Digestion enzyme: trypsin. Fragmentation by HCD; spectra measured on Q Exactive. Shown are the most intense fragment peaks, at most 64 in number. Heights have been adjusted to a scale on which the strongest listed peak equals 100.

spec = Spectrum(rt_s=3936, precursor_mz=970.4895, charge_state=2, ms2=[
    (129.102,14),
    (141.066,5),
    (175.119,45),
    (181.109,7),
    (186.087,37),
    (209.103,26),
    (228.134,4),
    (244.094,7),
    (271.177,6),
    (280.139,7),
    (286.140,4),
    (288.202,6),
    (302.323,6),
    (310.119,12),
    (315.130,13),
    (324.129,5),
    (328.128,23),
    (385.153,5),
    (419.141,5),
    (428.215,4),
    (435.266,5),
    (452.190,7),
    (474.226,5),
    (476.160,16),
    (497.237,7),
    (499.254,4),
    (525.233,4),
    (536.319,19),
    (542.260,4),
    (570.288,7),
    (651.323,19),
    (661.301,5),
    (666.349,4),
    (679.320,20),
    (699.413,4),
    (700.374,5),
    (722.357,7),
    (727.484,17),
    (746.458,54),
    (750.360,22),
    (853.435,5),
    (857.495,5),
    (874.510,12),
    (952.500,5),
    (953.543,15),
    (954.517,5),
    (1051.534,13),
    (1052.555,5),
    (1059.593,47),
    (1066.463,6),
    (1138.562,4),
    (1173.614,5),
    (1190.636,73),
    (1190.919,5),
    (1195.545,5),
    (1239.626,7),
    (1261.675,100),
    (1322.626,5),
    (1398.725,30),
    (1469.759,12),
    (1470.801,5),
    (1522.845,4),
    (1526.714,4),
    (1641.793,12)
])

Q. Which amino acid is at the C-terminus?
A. The residue is arginine (R).

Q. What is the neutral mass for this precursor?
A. 1938.964 Da, which is the difference m/z − 1.00728 multiplied by 2.

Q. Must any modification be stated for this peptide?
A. No modifications to list.

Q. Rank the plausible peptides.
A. ANIGDAHAMGQQPITFLR, very high

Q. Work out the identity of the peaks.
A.
175.119,y1
181.109,int(AH-CO)
186.087,b2
209.103,int(AH)
228.134,int(NI)
244.094,int(GDA)
271.177,a3
280.139,int(AHA)
286.140,int(IGD)
288.202,y2
324.129,int(DAH)
435.266,y3
525.233,b6-NH3
536.319,y4
542.260,b6
651.323,a7
661.301,b7-H2O
679.320,b7
722.357,a8
746.458,y6
750.360,b8
857.495,y7-NH3
874.510,y7
1059.593,y9
1066.463,b11
1173.614,y10-NH3
1190.636,y10
1261.675,y11
1398.725,y12
1469.759,y13
1641.793,y15

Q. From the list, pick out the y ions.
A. y1, y2, y3, y4, y6, y7, y9, y10, y11, y12, y13 and y15.